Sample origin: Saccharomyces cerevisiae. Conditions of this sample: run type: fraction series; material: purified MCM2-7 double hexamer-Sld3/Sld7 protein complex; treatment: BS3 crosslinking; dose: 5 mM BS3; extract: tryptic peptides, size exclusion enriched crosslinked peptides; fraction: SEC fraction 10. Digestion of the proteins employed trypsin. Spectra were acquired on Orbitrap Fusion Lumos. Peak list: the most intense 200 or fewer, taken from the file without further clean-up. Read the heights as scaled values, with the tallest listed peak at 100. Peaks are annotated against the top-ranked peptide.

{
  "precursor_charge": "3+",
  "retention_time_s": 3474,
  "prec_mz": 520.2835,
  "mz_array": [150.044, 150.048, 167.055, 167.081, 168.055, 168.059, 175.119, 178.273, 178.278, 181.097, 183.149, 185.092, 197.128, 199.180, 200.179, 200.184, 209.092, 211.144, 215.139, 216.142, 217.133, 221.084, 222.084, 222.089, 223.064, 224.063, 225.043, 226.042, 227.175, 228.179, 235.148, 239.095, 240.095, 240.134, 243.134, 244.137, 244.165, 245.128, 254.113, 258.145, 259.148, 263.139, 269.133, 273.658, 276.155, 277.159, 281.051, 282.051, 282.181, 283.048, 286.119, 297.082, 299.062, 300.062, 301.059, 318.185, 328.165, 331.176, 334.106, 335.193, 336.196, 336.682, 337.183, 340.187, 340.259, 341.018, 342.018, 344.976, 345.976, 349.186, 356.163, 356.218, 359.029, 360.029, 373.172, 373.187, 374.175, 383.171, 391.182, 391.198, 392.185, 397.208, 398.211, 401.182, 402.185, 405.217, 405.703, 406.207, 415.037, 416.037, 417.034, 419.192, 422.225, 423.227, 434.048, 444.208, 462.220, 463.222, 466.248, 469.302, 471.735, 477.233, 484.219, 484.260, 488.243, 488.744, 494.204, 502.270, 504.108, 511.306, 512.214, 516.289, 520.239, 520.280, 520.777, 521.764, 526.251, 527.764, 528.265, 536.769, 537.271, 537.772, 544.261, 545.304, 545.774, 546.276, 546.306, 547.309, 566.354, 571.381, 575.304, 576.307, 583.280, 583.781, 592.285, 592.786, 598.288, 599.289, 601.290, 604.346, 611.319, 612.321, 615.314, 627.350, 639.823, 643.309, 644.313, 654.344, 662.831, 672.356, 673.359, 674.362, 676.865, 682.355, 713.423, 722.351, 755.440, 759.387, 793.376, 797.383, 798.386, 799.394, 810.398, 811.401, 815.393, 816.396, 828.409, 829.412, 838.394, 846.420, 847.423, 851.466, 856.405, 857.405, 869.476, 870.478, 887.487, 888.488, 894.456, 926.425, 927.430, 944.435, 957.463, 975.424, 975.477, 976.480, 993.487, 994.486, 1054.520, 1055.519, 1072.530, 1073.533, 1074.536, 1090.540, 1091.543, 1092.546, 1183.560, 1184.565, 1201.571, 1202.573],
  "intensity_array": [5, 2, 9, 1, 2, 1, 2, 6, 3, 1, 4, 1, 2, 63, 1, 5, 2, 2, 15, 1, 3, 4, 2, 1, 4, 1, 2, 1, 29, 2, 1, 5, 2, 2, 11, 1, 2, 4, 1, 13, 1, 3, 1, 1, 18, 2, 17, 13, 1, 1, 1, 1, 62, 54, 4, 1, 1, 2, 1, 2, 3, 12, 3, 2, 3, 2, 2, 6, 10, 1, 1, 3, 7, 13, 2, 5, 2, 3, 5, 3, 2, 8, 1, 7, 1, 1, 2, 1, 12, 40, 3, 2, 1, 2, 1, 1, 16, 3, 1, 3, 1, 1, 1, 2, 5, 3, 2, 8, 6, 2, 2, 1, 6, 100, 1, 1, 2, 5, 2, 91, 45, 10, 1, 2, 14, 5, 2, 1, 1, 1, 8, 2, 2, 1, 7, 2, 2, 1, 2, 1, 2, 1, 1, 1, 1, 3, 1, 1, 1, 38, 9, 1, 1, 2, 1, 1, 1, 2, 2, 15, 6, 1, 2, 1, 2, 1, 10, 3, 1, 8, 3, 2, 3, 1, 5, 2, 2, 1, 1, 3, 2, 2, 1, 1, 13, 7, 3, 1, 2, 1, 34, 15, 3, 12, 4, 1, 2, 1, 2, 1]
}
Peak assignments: 167.081 internal SP-H2O, 183.149 internal PI-CO, 185.092 internal SP, 199.180 a2, 200.184 a2 M+1, 211.144 internal PI, 215.139 internal LE-CO, 216.142 internal LE-CO M+1, 217.133 internal PF-CO, 227.175 b2, 228.179 b2 M+1, 243.134 internal LE, 244.137 internal LE M+1, 245.128 internal PF, 258.145 y2-H2O, 259.148 y2-H2O M+1, 276.155 y2, 277.159 y2 M+1, 282.181 internal PIA, 328.165 y6-NH3++, 336.682 y6++, 337.183 y6++ M+1, 340.187 internal LEP, 340.259 b3, 356.218 internal LLE, 373.172 y3-H2O, 391.182 y3, 392.185 y3 M+1, 397.208 internal PIAD, 398.211 internal PIAD M+1, 419.192 internal PFSS, 444.208 y4-H2O, 462.220 y4, 463.222 y4 M+1, 469.302 b4, 488.243 y9-H2O++, 488.744 y9-H2O++ M+1, 520.280 prec+++, 526.251 internal PIADE, 536.769 y10-H2O++, 537.271 y10-H2O++ M+1, 537.772 y10-H2O++ M+2, 545.774 y10++, 546.276 y10++ M+1, 566.354 b5, 575.304 y5, 576.307 y5 M+1, 601.290 y11-H2O++, 654.344 y6-H2O, 672.356 y6, 673.359 y6 M+1, 674.362 y6 M+2, 713.423 b6, 759.387 y7, 828.409 y8-H2O, 829.412 y8-H2O M+1, 846.420 y8, 847.423 y8 M+1, 869.476 b8-H2O, 870.478 b8-H2O M+1, 887.487 b8, 888.488 b8 M+1, 975.477 y9-H2O, 976.480 y9-H2O M+1, 993.487 y9, 994.486 y9 M+1, 1072.530 y10-H2O, 1073.533 y10-H2O M+1, 1074.536 y10-H2O M+2, 1090.540 y10, 1091.543 y10 M+1, 1092.546 y10 M+2, 1201.571 y11-H2O, 1202.573 y11-H2O M+1
Peptide call: LLLEPFSSPIADEK, 99%
Monoisotopic mass: 1557.8290 Da
Precursor mass error: -0.2 ppm
Matched intensity: 59%
Cleavages seen: 11 of 13
Measured neutral mass: 1557.829 Da
Residues whose order the peaks leave open: E13-K14